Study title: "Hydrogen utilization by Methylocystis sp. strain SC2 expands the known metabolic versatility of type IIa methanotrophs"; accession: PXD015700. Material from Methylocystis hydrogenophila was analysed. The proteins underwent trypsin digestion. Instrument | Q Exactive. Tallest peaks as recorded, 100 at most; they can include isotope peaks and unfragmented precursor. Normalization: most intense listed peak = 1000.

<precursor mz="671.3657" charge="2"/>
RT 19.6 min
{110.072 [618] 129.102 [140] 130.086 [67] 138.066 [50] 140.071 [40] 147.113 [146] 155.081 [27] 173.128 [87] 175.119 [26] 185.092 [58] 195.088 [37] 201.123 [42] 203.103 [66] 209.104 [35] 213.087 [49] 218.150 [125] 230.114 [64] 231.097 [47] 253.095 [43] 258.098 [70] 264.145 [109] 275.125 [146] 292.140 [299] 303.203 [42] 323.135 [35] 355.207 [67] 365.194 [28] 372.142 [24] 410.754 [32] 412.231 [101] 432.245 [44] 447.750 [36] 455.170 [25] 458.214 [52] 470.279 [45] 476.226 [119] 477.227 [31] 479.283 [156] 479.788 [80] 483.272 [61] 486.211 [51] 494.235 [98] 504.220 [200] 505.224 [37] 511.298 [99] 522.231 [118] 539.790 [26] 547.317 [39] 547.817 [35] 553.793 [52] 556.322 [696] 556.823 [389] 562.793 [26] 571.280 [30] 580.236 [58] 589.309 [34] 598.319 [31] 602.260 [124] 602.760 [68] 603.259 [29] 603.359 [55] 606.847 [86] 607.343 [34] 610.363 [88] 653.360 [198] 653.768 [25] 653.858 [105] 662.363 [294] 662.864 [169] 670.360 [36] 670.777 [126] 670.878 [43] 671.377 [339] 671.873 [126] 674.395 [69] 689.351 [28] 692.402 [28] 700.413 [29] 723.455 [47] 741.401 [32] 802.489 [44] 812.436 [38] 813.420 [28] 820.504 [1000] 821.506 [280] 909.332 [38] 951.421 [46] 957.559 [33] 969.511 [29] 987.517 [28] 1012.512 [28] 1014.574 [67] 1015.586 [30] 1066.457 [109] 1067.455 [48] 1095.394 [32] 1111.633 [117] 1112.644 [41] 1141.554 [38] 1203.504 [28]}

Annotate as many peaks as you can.
mz,ion
147.113,y1
218.150,y2
355.207,y3
412.231,y4
511.298,y5
610.363,y6
723.455,y7
820.504,y8
410.754,y8++
957.559,y9
479.283,y9++
1014.574,y10
1111.633,y11
556.322,y11++
606.847,y12++
231.097,b2
522.231,b5
987.517,b10
562.793,b11++
598.319,b12++
129.102,y1-H2O
130.086,y1-NH3
201.123,y2-NH3
213.087,b2-H2O
504.220,b5-H2O
813.420,b8-H2O
969.511,b10-H2O
553.793,b11-H2O++
589.309,b12-H2O++
203.103,a2
494.235,a5
662.363,prec-H2O++
155.081,internal PG
195.088,internal GH
209.104,internal HA
292.140,internal PGH
365.194,internal VGHA
603.359,internal PIVVGH
110.072,imm. H
479.788,y9++ iso1
505.224,b5-H2O iso1
556.823,y11++ iso1
607.343,y12++ iso1
662.864,prec-H2O++ iso1
821.506,y8 iso1
1112.644,y11 iso1

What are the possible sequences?
ETPGHPIVVGHAK
Certainty: firm
Another precursor seems to contribute: HHDMMAADEGVK (2+), giving b2 275.125, y3 303.203, y4 432.245, b8 909.332, y9 951.421, y10 1066.457, b10 1095.394, y11 1203.504